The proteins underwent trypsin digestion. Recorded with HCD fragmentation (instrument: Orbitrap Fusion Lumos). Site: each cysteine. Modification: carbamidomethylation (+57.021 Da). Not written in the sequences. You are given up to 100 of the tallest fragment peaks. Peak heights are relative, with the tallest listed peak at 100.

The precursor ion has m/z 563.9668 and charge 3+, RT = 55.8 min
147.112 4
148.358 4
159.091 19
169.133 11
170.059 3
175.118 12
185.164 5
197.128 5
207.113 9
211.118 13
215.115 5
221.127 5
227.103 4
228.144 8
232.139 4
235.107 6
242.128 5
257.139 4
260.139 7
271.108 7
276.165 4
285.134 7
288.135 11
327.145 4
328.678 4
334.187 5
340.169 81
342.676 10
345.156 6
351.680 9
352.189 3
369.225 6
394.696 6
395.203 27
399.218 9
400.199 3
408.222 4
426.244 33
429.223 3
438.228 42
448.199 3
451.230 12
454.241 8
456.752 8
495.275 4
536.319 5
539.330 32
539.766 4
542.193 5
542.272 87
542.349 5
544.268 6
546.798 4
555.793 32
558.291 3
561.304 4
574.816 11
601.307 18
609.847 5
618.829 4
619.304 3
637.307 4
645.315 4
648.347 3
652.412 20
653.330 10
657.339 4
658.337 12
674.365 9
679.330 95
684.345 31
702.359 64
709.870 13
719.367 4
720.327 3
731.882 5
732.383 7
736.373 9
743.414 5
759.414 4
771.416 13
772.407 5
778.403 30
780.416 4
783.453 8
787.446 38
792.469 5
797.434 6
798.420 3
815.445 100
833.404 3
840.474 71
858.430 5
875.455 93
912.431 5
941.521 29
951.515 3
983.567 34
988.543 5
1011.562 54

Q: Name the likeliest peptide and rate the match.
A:
  ARPEFTLPVHFYGR [99%]

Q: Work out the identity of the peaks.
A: internal PV-CO at 169.133 | y1 at 175.118 | internal PV at 197.128 | b2-NH3 at 211.118 | y2-NH3 at 215.115 | internal PE at 227.103 | b2 at 228.144 | y2 at 232.139 | internal HF-CO at 257.139 | internal HF at 285.134 | internal PVH at 334.187 | y5^2 at 340.169 | b6-H2O^2 at 342.676 | b6^2 at 351.680 | y3 at 395.203 | b7-H2O^2 at 399.218 | b7^2 at 408.222 | a4 at 426.244 | y7^2 at 438.228 | internal HFY at 448.199 | b4 at 454.241 | b8^2 at 456.752 | y4 at 542.272 | precursor-NH3^3 at 558.291 | b10^2 at 574.816 | b5 at 601.307 | y10^2 at 618.829 | b11^2 at 648.347 | a6 at 674.365 | y5 at 679.330 | b6-H2O at 684.345 | b6 at 702.359 | y12^2 at 731.882 | y12^2 13C at 732.383 | y6 at 778.403 | a7 at 787.446 | b7-H2O at 797.434 | b7-NH3 at 798.420 | b7 at 815.445 | y7-NH3 at 858.430 | y7 at 875.455 | a9 at 983.567 | y8 at 988.543 | b9 at 1011.562